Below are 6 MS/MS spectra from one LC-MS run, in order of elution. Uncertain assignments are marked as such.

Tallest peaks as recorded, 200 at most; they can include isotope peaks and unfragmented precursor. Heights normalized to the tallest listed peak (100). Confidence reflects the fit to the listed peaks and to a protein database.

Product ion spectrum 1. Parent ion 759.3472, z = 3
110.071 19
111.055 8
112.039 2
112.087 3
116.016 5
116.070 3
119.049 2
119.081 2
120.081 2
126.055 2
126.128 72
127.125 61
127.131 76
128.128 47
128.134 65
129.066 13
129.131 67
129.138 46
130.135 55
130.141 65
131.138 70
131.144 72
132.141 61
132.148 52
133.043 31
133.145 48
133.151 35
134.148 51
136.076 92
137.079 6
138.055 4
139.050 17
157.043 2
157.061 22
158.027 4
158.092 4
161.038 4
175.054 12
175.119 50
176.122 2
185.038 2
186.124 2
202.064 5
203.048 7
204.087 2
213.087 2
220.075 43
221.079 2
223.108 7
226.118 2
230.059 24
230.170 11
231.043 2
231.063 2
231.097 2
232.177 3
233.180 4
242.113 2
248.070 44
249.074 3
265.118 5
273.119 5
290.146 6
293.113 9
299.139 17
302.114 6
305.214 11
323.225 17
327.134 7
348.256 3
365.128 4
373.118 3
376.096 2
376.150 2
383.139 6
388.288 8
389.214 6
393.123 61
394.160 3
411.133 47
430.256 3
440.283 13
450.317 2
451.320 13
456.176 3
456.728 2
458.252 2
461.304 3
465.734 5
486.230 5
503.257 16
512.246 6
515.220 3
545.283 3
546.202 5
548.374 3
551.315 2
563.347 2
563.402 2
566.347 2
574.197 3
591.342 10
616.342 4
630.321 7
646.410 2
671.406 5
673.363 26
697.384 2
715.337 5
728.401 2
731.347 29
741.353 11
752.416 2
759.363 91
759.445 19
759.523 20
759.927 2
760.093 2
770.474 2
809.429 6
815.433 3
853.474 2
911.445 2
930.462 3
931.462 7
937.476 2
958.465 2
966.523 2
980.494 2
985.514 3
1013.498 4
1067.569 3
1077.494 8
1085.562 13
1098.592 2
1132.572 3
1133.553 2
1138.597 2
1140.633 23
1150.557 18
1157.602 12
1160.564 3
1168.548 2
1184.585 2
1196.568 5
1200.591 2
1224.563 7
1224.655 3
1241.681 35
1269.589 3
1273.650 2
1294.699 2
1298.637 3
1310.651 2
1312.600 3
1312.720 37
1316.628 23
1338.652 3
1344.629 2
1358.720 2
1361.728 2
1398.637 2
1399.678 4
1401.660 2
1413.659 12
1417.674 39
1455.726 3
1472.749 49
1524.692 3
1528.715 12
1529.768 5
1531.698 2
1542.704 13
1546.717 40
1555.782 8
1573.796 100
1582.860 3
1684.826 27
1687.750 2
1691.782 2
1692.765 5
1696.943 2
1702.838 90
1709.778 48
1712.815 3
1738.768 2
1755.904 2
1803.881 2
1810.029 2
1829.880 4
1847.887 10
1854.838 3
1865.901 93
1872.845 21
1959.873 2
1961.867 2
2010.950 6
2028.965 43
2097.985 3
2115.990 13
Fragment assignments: y1 (175.119); y2 (290.146); y3 (389.214); y4 (503.257); y5 (616.342); y6 (673.363); y8 (937.476); y10 (1168.548); y11 (1269.589); y12 (1398.637); b3 (715.337); y1-NH3 (158.092); y2-NH3 (273.119); y4-NH3 (486.230); Imm-R-NH3 (112.087); Imm-C(cam) (133.043); Imm-Y (136.076); intact tag (305.214); tag reporter (126.128); tag reporter (127.125); tag reporter (127.131); tag reporter (128.128); tag reporter (128.134); tag reporter (129.131); tag reporter (129.138); tag reporter (130.135); tag reporter (130.141); tag reporter (131.138); tag reporter (131.144); tag reporter (132.141); tag reporter (132.148); tag reporter (133.145); tag reporter (133.151); tag reporter (134.148); Imm-Y iso1 (137.079); y1 iso1 (176.122)
Suggested sequence: [+304.2071]-C[+57.0215]SYYETC[+57.0215]ATYGLNVDR
Confidence: 90%
Modifications: a TMTpro tag on the N-terminus, carbamidomethylation on C1 and carbamidomethylation on C7
Chemical formula: C91[13C]7H147N23[15N]2O33S2
Theoretical neutral mass: 2275.0210 Da
Share of listed intensity explained: 42%
Bond coverage: 11 of 15
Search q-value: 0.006
From protein: Arf-GAP with GTPase, ANK repeat and PH domain-containing protein 2 (Agap2, Q8CGU4)
Protein positions: 536-551

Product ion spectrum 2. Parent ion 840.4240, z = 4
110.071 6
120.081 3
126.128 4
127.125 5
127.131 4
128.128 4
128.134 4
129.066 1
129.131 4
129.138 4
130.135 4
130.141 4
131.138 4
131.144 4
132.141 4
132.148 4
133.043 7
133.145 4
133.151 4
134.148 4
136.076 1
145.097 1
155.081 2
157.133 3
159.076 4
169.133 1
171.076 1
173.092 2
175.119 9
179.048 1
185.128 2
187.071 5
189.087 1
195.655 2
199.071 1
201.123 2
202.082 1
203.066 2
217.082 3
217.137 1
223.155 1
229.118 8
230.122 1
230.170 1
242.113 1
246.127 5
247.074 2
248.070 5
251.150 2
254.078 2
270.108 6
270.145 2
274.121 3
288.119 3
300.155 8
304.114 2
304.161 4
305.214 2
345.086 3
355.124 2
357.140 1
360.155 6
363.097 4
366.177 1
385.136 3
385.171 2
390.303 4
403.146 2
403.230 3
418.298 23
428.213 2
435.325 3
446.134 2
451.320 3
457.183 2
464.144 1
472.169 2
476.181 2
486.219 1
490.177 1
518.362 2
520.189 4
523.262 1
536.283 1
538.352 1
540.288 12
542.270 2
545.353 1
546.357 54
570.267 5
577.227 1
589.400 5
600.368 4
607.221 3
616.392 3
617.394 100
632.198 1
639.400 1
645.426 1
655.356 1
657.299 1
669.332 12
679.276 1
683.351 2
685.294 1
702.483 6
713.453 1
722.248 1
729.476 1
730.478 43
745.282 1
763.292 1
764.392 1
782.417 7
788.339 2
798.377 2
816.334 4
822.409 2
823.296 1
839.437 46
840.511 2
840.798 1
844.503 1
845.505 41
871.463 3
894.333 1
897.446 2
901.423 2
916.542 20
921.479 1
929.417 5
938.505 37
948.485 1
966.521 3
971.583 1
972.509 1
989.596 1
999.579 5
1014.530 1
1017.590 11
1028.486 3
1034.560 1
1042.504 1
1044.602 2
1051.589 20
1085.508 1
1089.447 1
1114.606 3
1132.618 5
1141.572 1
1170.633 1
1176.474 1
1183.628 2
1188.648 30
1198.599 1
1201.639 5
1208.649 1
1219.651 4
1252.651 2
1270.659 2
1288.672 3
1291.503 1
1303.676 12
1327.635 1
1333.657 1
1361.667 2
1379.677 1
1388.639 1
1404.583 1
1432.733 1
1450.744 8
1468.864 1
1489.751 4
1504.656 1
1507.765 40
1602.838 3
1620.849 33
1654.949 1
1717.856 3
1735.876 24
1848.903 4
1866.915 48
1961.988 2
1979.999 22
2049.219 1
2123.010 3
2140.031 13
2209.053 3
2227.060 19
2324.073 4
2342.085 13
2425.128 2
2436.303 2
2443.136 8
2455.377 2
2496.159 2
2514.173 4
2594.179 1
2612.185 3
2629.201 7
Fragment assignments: y1 (175.119); y2 (304.161); y3 (403.230); y4 (540.288); y5 (669.332); y6 (782.417); y8 (938.505); y9 (1051.589); y10 (1188.648); y11 (1303.676); y12 (1450.744); y13 (1507.765); y14 (1620.849); y15 (1735.876); y16 (1866.915); y17 (1979.999); y18 (2140.031); y19 (2227.060); y20 (2342.085); y21 (2443.136); y22 (2514.173); y23 (2629.201); b1 (418.298); b2 (546.357); b3 (617.394); b4 (730.478); b5 (845.505); b6 (916.542); b7 (1017.590); b8 (1132.618); b9 (1219.651); b10 (1379.677); y4-NH3 (523.262); y7-NH3 (822.409); y8-NH3 (921.479); y9-NH3 (1034.560); y10-H2O (1170.633); y12-H2O (1432.733); y13-H2O (1489.751); y14-H2O (1602.838); y15-H2O (1717.856); y16-H2O (1848.903); y17-H2O (1961.988); y18-NH3 (2123.010); y19-H2O (2209.053); y20-H2O (2324.073); y21-H2O (2425.128); y22-H2O (2496.159); y23-NH3 (2612.185); b3-NH3 (600.368); b4-NH3 (713.453); b7-H2O (999.579); b8-H2O (1114.606); b9-H2O (1201.639); b10-H2O (1361.667); a1 (390.303); a2 (518.362); a3 (589.400); a4 (702.483); a7 (989.596); int AT-CO (145.097); int AT-H2O (155.081); int AI-CO (157.133); int DA-CO (159.076); int AT (173.092); int AI (185.128); int DA (187.071); int TD-CO (189.087); int TD-H2O (199.071); int ID-CO (201.123); int DS (203.066); int TD (217.082); int HL-CO (223.155); int ID (229.118); int C[+57.0215]I-CO (246.127); int MD (247.074); int SC[+57.0215] (248.070); int HL (251.150); int DAT-H2O (270.108); int C[+57.0215]I (274.121); int DAT (288.119); int AID (300.155); int TDS (304.114); int DSC[+57.0215]-H2O (345.086); int DSC[+57.0215] (363.097); int DHL (366.177); int DATD (403.146); int QAID (428.213); int GFDH (457.183); int TDSC[+57.0215] (464.144); int DSC[+57.0215]I (476.181); int C[+57.0215]IMD (520.189); Imm-H (110.071); Imm-F (120.081); Imm-C(cam) (133.043); intact tag (305.214); tag reporter (126.128); tag reporter (127.125); tag reporter (127.131); tag reporter (128.128); tag reporter (128.134); tag reporter (129.131); tag reporter (129.138); tag reporter (130.135); tag reporter (130.141); tag reporter (131.138); tag reporter (131.144); tag reporter (132.141); tag reporter (132.148); tag reporter (133.145); tag reporter (133.151); tag reporter (134.148); int ID iso1 (230.122)
Suggested sequence: [+304.2071]-IQAIDATDSC[+57.0215]IMDIGFDHLVGLEHVER
Confidence: 99%
Modifications: a TMTpro tag on the N-terminus and carbamidomethylation on C10
Chemical formula: C139[13C]7H233N37[15N]2O47S2
Theoretical neutral mass: 3357.6658 Da
Share of listed intensity explained: 84%
Bond coverage: 25 of 26
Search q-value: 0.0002
From protein: ATP synthase subunit s, mitochondrial (Dmac2l, Q5XIM4)
Protein positions: 87-113

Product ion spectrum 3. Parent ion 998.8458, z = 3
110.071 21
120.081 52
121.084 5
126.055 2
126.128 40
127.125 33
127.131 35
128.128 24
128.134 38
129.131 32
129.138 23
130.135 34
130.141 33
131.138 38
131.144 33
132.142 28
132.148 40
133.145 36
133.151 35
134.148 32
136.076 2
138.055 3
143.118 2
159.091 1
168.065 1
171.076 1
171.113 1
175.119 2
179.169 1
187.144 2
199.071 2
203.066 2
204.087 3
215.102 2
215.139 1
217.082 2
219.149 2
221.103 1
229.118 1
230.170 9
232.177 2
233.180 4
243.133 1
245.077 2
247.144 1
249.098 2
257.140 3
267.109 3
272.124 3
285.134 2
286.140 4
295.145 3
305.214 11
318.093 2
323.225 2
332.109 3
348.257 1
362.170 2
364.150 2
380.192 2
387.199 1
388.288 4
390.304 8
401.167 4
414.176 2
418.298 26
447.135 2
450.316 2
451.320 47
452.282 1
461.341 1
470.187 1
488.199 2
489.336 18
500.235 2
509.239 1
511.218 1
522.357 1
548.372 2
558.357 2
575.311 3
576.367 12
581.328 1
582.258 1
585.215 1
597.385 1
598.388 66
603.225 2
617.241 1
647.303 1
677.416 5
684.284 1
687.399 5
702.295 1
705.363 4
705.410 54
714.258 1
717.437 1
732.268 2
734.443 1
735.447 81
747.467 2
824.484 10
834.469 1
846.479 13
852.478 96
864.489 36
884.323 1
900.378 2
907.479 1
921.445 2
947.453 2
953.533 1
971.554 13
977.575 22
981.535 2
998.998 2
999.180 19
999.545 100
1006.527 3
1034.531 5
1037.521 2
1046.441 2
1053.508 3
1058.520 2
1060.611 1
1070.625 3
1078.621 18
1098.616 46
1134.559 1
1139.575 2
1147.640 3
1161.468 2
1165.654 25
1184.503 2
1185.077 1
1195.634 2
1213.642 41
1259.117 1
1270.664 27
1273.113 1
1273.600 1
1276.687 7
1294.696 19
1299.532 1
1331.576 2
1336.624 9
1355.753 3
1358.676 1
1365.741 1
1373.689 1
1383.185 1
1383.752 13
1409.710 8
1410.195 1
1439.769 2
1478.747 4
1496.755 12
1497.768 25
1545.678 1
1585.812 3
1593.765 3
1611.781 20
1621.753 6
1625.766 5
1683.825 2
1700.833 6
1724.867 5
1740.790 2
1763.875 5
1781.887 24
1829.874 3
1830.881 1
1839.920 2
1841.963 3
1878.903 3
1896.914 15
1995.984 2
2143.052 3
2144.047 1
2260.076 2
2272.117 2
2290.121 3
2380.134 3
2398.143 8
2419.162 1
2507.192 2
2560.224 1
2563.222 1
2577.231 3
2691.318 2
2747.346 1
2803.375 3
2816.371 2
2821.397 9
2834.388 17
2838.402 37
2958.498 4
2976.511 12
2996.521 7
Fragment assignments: y1 (451.320); y2 (598.388); y3 (735.447); y4 (864.489); y5 (977.575); y6 (1078.621); y7 (1165.654); y8 (1294.696); y9^2 (705.363); y10 (1496.755); y11 (1611.781); y12 (1724.867); y13 (1781.887); y14 (1896.914); y15 (1995.984); y16 (2143.052); y17 (2290.121); y18 (2419.162); y20 (2577.231); b1 (418.298); b2 (489.336); b3 (576.367); b4 (705.410); b5 (852.478); b7 (1098.616); b8 (1213.642); b9 (1270.664); b10 (1383.752); b12 (1585.812); b13 (1700.833); b14 (1829.874); b18 (2260.076); y3-H2O (717.437); y4-H2O (846.479); y6-H2O (1060.611); y7-H2O (1147.640); y8-H2O (1276.687); y10-H2O (1478.747); y11-H2O (1593.765); y13-H2O (1763.875); y14-H2O (1878.903); y17-H2O (2272.117); y20-NH3 (2560.224); b3-H2O (558.357); b4-H2O (687.399); b5-H2O (834.469); b6-H2O (981.535); b8-H2O (1195.634); b10-H2O (1365.741); a1 (390.304); a2 (461.341); a3 (548.372); a4 (677.416); a5 (824.484); a7 (1070.625); a10 (1355.753); precursor^2 (1497.768); int GL-CO (143.118); int GL (171.113); int TL-CO (187.144); int SE-H2O (199.071); int DS (203.066); int VD (215.102); int TL (215.139); int SE (217.082); int FV-CO (219.149); int LD (229.118); int LE (243.133); int DE (245.077); int FV (247.144); int EH-H2O (249.098); int HF-CO (257.140); int EH (267.109); int VDG (272.124); int HF (285.134); int DGL (286.140); int FF (295.145); int DSD (318.093); int SDE (332.109); int FVD (362.170); int SEF (364.150); int LEH (380.192); int DGLD (401.167); int EHF (414.176); int DSDE (447.135); int FFVD (509.239); int SEFF (511.218); Imm-H (110.071); Imm-F (120.081); intact tag (305.214); tag reporter (126.128); tag reporter (127.125); tag reporter (127.131); tag reporter (128.128); tag reporter (128.134); tag reporter (129.131); tag reporter (129.138); tag reporter (130.135); tag reporter (130.141); tag reporter (131.138); tag reporter (131.144); tag reporter (132.142); tag reporter (132.148); tag reporter (133.145); tag reporter (133.151); tag reporter (134.148); Imm-F iso1 (121.084); b14 iso1 (1830.881); y16 iso1 (2144.047)
Suggested sequence: [+304.2071]-LASEFFVDGLDSDESTLEHFK[+304.2071]
Confidence: 99%
Modifications: a TMTpro tag on the N-terminus and a TMTpro tag on K21
Chemical formula: C123[13C]14H206N26[15N]4O44
Theoretical neutral mass: 2993.5155 Da
Share of listed intensity explained: 80%
Bond coverage: 20 of 20
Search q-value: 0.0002
From protein: Coiled-coil domain-containing protein 32 (Ccdc32, Q561K4)
Protein positions: 120-140

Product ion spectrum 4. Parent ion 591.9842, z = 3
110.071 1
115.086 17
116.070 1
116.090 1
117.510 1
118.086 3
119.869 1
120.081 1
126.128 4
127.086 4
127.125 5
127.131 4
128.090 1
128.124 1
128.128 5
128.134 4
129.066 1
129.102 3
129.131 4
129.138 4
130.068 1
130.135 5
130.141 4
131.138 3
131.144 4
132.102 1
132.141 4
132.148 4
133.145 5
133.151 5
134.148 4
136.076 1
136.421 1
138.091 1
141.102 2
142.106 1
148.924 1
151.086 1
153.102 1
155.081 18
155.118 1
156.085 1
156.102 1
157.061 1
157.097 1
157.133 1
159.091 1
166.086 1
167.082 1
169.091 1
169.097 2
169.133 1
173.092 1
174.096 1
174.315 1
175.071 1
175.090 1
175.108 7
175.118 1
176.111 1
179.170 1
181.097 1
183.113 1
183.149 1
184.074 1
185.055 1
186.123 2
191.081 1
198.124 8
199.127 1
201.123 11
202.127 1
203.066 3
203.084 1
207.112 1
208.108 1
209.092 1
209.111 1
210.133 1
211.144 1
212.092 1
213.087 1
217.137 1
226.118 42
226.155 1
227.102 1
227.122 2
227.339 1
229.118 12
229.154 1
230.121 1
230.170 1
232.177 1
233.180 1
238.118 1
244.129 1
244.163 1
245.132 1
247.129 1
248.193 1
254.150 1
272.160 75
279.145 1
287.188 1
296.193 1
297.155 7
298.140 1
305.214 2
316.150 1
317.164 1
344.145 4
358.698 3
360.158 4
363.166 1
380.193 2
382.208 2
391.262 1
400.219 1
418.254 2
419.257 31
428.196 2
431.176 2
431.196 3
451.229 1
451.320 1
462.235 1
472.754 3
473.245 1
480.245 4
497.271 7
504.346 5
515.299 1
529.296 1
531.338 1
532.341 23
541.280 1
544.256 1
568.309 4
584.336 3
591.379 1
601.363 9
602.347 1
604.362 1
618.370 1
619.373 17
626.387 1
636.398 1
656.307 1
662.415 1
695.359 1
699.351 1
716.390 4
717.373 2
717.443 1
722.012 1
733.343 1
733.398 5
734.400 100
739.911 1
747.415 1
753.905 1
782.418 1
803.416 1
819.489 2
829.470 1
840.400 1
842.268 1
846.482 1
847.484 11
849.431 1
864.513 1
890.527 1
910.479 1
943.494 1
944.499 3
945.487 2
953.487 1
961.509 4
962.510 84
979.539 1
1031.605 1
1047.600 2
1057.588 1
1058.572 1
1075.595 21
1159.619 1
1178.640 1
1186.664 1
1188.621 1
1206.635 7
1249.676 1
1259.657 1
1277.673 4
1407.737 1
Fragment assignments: y1 (118.086); y2 (175.108); y3 (272.160); y4 (400.219); y5 (497.271); y6 (568.309); y7 (699.351); b1 (419.257); b2 (532.341); b3 (619.373); b4 (734.400); b5 (847.484); b6 (962.510); b7 (1075.595); b8 (1206.635); b9 (1277.673); y2-H2O (157.097); y3-H2O (254.150); y4-H2O (382.208); y5-NH3 (480.245); b3-H2O (601.363); b3-NH3 (602.347); b4-H2O (716.390); b4-NH3 (717.373); b5-H2O (829.470); b6-H2O (944.499); b6-NH3 (945.487); b7-H2O (1057.588); b7-NH3 (1058.572); b8-H2O (1188.621); b9-H2O (1259.657); a1 (391.262); a2 (504.346); a5 (819.489); a7 (1047.600); a8 (1178.640); a9 (1249.676); int PG-CO (127.086); int AP-CO (141.102); int PG (155.081); int AP (169.097); int SD-CO (175.071); int MA-CO (175.090); int LS-H2O (183.113); int SD-H2O (185.055); int PQ-CO (198.124); int LS (201.123); int SD (203.066); int MA (203.084); int LM-CO (217.137); int PQ (226.118); int DI (229.118); int LM (245.132); int APQ (297.155); int LSD-H2O (298.140); int LSD (316.150); int DID (344.145); int DLM (360.158); int PQPG (380.193); int MAPQ (428.196); int SDID (431.176); int DLMA (431.196); int IDLM (473.245); intact tag (305.214); tag reporter (126.128); tag reporter (127.125); tag reporter (127.131); tag reporter (128.124); tag reporter (128.128); tag reporter (128.134); tag reporter (129.131); tag reporter (129.138); tag reporter (130.135); tag reporter (130.141); tag reporter (131.138); tag reporter (131.144); tag reporter (132.141); tag reporter (132.148); tag reporter (133.145); tag reporter (133.151); tag reporter (134.148); int PG-CO iso1 (128.090); int AP-CO iso1 (142.106); int PG iso1 (156.085); y2 iso1 (176.111); int PQ-CO iso1 (199.127); int LS iso1 (202.127); int PQ iso1 (227.122); int DI iso1 (230.121)
Suggested sequence: [+304.2071]-NLSDIDLMAPQPGV
Confidence: 99%
Modifications: a TMTpro tag on the N-terminus
Chemical formula: C71[13C]7H129N17[15N]2O25S
Theoretical neutral mass: 1772.9303 Da
Share of listed intensity explained: 89%
Bond coverage: 13 of 13
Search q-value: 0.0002
From protein: RCG43475 (Tomm6, A6JII8)
Protein positions: 61-74

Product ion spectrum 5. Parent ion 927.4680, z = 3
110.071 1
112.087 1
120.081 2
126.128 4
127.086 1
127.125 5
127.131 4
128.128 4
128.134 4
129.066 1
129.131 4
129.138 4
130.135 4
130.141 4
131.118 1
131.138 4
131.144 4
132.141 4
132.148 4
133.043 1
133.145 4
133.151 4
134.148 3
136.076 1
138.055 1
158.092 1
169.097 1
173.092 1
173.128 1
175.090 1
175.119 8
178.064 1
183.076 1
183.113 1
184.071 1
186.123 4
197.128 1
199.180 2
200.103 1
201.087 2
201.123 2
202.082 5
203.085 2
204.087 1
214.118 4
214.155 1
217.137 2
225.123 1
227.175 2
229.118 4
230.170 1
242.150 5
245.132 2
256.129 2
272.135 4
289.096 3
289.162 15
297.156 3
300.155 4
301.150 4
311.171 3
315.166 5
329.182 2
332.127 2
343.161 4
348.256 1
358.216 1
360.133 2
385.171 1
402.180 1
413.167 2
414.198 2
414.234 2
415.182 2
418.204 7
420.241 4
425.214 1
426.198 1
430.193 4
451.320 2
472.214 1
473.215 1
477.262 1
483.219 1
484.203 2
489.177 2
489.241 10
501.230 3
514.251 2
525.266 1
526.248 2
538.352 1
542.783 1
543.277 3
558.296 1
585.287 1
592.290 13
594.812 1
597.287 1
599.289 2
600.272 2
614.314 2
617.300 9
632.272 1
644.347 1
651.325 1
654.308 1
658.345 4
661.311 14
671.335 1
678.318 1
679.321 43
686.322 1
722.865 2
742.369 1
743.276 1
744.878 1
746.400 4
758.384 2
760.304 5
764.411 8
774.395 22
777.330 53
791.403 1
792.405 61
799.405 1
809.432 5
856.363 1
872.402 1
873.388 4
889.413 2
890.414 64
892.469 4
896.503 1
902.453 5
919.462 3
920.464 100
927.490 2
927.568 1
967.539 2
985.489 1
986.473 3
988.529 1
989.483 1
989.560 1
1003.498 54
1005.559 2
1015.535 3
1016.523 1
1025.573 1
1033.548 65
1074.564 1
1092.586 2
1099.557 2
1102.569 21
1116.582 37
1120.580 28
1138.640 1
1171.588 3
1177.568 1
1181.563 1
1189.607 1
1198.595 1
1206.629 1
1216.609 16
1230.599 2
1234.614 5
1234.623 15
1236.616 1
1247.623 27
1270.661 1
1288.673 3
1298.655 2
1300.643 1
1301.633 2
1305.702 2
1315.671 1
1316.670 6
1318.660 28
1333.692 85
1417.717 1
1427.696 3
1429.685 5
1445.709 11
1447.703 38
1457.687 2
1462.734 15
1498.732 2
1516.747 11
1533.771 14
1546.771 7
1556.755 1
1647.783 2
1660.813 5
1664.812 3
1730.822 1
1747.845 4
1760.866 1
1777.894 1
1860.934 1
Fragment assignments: y1 (175.119); y2 (289.162); y3 (418.204); y4 (489.241); y5 (617.300); y6 (777.330); y7 (890.414); y8 (1003.498); y9 (1116.582); y10 (1247.623); y11 (1318.660); y12 (1447.703); y13 (1546.771); y14 (1660.813); y15 (1747.845); y16 (1860.934); b1 (420.241); b2 (477.262); b3 (592.290); b4 (679.321); b5 (792.405); b6 (920.464); b7 (1033.548); b8 (1120.580); b9 (1234.623); b10 (1333.692); b11 (1462.734); b12 (1533.771); b13 (1664.812); b14 (1777.894); y1-NH3 (158.092); y2-NH3 (272.135); y4-NH3 (472.214); y5-H2O (599.289); y5-NH3 (600.272); y6-NH3 (760.304); y7-H2O (872.402); y7-NH3 (873.388); y8-H2O (985.489); y8-NH3 (986.473); y9-NH3 (1099.557); y10-NH3 (1230.599); y11-H2O (1300.643); y11-NH3 (1301.633); y11-NH3^2 (651.325); y12-H2O (1429.685); y15-NH3 (1730.822); b4-H2O (661.311); b5-H2O (774.395); b6-H2O (902.453); b7-H2O (1015.535); b7-NH3 (1016.523); b8-H2O (1102.569); b9-H2O (1216.609); b10-H2O (1315.671); b10-NH3 (1316.670); b11-NH3 (1445.709); b12-NH3 (1516.747); b13-NH3 (1647.783); b14-NH3 (1760.866); a5 (764.411); a6 (892.469); a7 (1005.559); a8 (1092.586); a9 (1206.629); a10 (1305.702); int EA-CO (173.092); int SL-CO (173.128); int AM-CO (175.090); int EA-H2O (183.076); int SL-H2O (183.113); int SN-H2O (184.071); int NV-CO (186.123); int LI-CO (199.180); int QA (200.103); int EA (201.087); int SL (201.123); int SN (202.082); int AM (203.085); int NV (214.118); int LQ-CO (214.155); int ML-CO (217.137); int LI (227.175); int VE (229.118); int LQ (242.150); int ML (245.132); int C[+57.0215]Q (289.096); int LSN-H2O (297.156); int VEA (300.155); int SNV (301.150); int SLQ-H2O (311.171); int LSN (315.166); int SLQ (329.182); int EAM (332.127); int NVE (343.161); int MLI (358.216); int C[+57.0215]QA (360.133); int LC[+57.0215]Q (402.180); int NVEA (414.198); int LSNV (414.234); int SNVE (430.193); int LC[+57.0215]QA (473.215); int C[+57.0215]QAE (489.177); Imm-R-NH3 (112.087); Imm-C(cam) (133.043); tag reporter (126.128); tag reporter (127.125); tag reporter (127.131); tag reporter (128.128); tag reporter (128.134); tag reporter (129.131); tag reporter (129.138); tag reporter (130.135); tag reporter (130.141); tag reporter (131.138); tag reporter (131.144); tag reporter (132.141); tag reporter (132.148); tag reporter (133.145); tag reporter (133.151); tag reporter (134.148)
Suggested sequence: [+304.2071]-DGDSLQLSNVEAMLILC[+57.0215]QAENR
Confidence: 99%
Modifications: a TMTpro tag on the N-terminus and carbamidomethylation on C17
Chemical formula: C109[13C]7H195N31[15N]2O41S2
Theoretical neutral mass: 2779.3805 Da
Share of listed intensity explained: 91%
Bond coverage: 21 of 21
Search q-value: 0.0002
From protein: Trafficking protein particle complex subunit 10 (Trappc10, F1MAQ4)
Protein positions: 817-838

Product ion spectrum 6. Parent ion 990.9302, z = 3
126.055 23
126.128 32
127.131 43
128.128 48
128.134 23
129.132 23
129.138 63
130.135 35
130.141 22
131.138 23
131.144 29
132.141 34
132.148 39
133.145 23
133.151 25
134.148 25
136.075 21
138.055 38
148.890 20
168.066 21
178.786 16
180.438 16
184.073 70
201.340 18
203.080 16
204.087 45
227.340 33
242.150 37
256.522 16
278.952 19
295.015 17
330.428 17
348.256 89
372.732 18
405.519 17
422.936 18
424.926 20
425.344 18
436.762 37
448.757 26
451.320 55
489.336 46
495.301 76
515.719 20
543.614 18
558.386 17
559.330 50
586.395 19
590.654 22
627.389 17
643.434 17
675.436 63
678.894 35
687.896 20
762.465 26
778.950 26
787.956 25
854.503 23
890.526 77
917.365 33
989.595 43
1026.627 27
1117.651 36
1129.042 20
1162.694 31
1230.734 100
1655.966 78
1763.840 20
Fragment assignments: b4 (675.436); b5 (762.465); b6 (890.526); b8 (1117.651); b9 (1230.734); b14-H2O (1655.966); int AGL (242.150); tag reporter (126.128); tag reporter (127.131); tag reporter (128.128); tag reporter (128.134); tag reporter (129.132); tag reporter (129.138); tag reporter (130.135); tag reporter (130.141); tag reporter (131.138); tag reporter (131.144); tag reporter (132.141); tag reporter (132.148); tag reporter (133.145); tag reporter (133.151); tag reporter (134.148)
Suggested sequence: [+304.2071]-GLSISQVQLSGVTVLVLAVLSSAGLAAI
Confidence: 60%

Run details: Species: Rattus norvegicus. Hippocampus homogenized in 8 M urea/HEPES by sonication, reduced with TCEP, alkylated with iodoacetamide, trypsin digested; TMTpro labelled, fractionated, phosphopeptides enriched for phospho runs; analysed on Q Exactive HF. Conditions of this sample: material: hippocampus; time: young adult (8 weeks old at start); tmt mix: ethanol gavage and water gavage rats; fraction: 21. The sample was digested using trypsin. The mass spectrometer used for acquisition was Q Exactive HF.